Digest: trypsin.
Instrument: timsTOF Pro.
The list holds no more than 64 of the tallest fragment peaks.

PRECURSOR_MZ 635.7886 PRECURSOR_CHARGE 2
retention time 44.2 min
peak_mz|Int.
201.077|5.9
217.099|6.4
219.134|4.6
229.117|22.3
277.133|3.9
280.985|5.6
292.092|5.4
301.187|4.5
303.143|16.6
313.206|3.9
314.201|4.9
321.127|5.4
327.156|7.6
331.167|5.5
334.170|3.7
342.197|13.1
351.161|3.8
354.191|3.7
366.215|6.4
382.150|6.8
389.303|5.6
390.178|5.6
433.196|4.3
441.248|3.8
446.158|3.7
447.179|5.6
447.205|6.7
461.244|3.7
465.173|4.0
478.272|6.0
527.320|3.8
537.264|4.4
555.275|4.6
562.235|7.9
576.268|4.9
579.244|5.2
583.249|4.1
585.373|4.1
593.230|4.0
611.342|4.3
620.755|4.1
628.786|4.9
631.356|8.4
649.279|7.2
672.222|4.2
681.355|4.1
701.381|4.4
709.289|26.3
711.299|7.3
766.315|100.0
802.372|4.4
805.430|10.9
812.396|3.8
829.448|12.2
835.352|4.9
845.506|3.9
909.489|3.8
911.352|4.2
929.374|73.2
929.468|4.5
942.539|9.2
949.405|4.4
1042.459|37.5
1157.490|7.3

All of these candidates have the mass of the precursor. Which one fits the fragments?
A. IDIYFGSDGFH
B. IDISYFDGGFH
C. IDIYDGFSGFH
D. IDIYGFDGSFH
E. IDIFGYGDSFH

D, namely IDIYGFDGSFH. Matches (b and y ions) = 9 for A, 7 for B, 9 for C, 12 for D and 9 for E.

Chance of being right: 99%
Assigned peaks:
229.117,b2
303.143,y2
314.201,a3
342.197,b3
390.178,y3
447.205,y4
562.235,y5
579.244,y10++
709.289,y6
766.315,y7
911.352,y8-H2O
929.374,y8
1042.459,y9
1157.490,y10